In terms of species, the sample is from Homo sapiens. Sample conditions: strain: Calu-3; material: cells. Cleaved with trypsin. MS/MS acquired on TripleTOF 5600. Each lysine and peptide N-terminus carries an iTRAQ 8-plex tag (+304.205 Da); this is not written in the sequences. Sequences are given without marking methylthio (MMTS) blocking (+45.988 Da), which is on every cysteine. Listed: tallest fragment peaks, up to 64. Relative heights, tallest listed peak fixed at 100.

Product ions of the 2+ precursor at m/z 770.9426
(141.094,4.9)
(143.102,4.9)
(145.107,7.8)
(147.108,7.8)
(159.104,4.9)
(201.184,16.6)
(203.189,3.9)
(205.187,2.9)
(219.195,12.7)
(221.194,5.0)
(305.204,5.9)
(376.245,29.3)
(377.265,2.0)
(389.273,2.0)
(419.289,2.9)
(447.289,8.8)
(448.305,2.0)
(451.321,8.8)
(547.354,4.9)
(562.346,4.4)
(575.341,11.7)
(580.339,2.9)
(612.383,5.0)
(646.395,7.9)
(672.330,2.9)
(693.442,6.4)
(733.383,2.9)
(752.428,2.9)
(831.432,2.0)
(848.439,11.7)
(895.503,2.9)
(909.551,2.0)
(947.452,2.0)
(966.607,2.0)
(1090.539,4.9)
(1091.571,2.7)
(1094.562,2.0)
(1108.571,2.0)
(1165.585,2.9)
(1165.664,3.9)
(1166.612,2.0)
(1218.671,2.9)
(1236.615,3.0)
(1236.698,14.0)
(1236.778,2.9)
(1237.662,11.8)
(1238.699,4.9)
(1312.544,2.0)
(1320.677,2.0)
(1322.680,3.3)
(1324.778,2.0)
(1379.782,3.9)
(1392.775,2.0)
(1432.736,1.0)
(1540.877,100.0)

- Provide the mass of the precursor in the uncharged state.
  1539.871 Da, where the mass equals 2 times (m/z − 1.00728).

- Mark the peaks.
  {"y1": 451.321, "y3": 693.442, "y5": 895.503, "b1": 376.245, "b2": 447.289, "b3": 575.341, "b4": 646.395, "b6": 848.439, "y2-18": 562.346, "a2": 419.289, "a3": 547.354, "p": 1540.877}

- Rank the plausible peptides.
  AAQASDLEK
How sure: 95%
Other candidates: none in contention

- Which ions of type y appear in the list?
  y1, y3 and y5.